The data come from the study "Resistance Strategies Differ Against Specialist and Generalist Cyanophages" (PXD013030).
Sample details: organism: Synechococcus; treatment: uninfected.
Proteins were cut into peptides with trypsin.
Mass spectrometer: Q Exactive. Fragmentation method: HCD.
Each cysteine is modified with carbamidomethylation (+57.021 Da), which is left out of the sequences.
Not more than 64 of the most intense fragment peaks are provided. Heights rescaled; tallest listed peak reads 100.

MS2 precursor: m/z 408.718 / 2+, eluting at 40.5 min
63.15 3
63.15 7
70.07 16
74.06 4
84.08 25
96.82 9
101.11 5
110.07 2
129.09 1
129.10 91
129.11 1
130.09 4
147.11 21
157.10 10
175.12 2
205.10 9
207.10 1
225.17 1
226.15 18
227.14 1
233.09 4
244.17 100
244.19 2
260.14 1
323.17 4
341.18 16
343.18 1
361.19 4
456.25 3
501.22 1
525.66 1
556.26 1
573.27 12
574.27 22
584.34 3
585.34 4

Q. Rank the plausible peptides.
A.
1. TMKPDPK (confidence 98%)

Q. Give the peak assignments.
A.
  147.11 y1 +K
  244.17 y2 +P
  456.25 y4 +PD
  584.34 y5 +K
  233.09 b2 +TM
  361.19 b3 +K
  573.27 b5 +PD
  129.10 y1-18
  130.09 y1-17
  226.15 y2-18
  227.14 y2-17
  341.18 y3-18
  343.18 b3-18
  74.06 a1
  205.10 a2
  260.14 internal MK
  70.07 imm. P
  84.08 imm. K-17
  101.11 imm. K

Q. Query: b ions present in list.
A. b2, b3 and b5.

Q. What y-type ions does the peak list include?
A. y1, y2, y4 and y5.

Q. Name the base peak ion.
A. The identity of the m/z 244.17 peak is y2: the last 2 residues (PK), charge 1+.